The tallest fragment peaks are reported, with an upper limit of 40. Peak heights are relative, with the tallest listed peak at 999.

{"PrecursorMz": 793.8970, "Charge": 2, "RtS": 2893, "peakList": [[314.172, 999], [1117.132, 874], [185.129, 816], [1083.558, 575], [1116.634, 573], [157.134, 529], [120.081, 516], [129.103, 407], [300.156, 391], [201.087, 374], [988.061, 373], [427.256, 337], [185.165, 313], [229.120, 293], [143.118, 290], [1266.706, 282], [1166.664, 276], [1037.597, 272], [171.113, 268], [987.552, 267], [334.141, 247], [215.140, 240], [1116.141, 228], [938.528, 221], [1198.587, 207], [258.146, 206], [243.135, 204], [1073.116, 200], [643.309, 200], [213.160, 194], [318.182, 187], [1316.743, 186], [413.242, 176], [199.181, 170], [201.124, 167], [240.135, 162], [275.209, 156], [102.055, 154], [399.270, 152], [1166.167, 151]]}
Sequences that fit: {"VAFADPMLVFDFSK": "80%", "other": "20%"}
Fragment matches: 1083.558 (y9) | 120.081 (imm. F) | 129.103 (y1-H2O) | 143.118 (a2) | 171.113 (b2) | 1198.587 (y10) | 643.309 (y5) | 318.182 (b3)

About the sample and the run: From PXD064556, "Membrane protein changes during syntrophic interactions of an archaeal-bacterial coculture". Species in the dataset: Nitratidesulfovibrio vulgaris str. Hildenborough and Methanococcus maripaludis S2. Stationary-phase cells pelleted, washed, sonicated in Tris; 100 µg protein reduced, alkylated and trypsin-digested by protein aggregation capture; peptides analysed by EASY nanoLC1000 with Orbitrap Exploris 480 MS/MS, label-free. Recorded for this sample: treatment: monoculture; material: whole cells; medium: CCMA medium, anaerobic, 37 °C; time: stationary phase. For digestion, trypsin was used. Tandem mass spectra were obtained on Orbitrap Exploris 480 by means of HCD fragmentation.